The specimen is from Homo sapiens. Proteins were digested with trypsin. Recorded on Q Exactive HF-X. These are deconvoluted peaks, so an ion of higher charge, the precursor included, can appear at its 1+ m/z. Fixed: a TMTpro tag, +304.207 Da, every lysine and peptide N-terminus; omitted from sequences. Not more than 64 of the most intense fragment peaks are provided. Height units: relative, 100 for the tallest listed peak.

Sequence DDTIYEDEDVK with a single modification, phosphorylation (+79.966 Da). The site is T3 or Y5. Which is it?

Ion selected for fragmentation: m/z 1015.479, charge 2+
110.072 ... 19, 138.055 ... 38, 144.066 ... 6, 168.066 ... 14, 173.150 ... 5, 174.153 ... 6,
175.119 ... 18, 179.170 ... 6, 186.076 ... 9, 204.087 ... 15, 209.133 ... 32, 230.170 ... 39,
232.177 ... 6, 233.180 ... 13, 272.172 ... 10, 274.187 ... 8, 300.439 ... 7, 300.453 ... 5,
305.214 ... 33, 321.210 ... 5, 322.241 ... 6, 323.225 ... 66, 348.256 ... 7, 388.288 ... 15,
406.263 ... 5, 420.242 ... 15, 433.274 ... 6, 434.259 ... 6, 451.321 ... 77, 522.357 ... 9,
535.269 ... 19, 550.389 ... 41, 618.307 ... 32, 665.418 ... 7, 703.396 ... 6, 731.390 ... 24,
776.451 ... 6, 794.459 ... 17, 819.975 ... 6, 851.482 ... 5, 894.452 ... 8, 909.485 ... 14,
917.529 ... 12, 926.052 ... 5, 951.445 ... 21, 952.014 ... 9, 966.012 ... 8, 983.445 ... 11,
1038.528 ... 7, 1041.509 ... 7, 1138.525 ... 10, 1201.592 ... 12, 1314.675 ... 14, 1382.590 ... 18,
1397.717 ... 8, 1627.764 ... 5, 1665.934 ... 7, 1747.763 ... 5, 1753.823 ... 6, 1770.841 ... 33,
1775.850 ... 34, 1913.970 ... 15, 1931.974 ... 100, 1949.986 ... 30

Putting the modification on T3 matches y7 at 1201.592 and y8 at 1314.675; putting it on Y5 does not. Result: site T3, DDT(+79.97)IYEDEDVK.

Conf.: 0.99
Assignments:
305.214 intact tag
420.242 b1
451.321 y1
535.269 b2
550.389 y2
618.307 b3-H3PO4
665.418 y3
731.390 b4-H3PO4
776.451 y4-H2O
794.459 y4
894.452 b5-H3PO4
909.485 y5
1038.528 y6
1138.525 b7-H3PO4
1201.592 y7
1314.675 y8
1382.590 b9-H3PO4
1397.717 y9-H3PO4